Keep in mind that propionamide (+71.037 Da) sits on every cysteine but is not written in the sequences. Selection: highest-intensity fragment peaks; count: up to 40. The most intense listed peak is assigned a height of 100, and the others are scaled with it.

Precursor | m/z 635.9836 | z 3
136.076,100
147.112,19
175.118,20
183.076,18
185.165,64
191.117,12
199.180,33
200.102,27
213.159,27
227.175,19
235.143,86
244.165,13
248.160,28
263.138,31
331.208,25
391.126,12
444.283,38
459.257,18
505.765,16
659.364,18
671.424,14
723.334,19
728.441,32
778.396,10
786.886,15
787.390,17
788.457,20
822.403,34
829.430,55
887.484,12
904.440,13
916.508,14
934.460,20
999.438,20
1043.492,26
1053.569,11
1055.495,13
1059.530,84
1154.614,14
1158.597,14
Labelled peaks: nothing assigned
Candidate peptides: no peptide assigned

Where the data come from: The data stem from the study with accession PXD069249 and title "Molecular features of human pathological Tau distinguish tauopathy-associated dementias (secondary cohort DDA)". The sample was obtained from Homo sapiens. The sample: material: brain tissue, Brodmann area 39; extract: sarkosyl-insoluble fraction; clinical group: corticobasal degeneration. The protease here was trypsin. MS/MS on Q Exactive HF, fragmentation by HCD.